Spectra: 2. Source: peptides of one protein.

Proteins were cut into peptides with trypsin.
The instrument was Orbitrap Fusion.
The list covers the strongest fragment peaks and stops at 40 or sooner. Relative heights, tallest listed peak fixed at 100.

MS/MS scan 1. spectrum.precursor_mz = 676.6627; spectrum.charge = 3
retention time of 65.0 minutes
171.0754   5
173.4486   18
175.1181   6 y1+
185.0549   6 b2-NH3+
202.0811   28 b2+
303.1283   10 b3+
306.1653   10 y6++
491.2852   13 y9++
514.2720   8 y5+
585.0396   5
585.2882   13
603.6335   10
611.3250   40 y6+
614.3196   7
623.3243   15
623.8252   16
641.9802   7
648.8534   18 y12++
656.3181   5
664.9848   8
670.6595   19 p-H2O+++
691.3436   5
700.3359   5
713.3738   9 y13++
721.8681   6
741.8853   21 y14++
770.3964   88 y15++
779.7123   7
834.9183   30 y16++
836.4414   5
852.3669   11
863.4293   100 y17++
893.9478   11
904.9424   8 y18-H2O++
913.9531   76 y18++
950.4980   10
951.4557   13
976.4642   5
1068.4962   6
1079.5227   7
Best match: SNTGEGGESLDRLTPGPANR
Est. probability: 0.99

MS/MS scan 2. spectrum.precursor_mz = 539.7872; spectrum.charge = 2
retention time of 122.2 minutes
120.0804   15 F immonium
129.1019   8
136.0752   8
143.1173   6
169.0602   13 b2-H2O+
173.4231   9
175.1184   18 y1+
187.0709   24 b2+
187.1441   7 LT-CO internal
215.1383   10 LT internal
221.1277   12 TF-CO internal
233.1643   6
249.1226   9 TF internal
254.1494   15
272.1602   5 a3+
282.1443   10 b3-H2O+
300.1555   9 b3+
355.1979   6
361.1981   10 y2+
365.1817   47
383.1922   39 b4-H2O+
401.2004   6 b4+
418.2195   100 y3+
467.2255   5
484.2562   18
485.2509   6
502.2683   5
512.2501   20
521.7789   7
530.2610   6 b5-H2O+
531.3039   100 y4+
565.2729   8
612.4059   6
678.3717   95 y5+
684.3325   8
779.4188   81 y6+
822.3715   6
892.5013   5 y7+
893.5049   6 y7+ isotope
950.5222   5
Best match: EGLTFLGWR
Est. probability: 0.99

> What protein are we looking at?
Glutamate synthase (Ferredoxin) (gltB, A0A3E2VDB1, Enterocloster citroniae).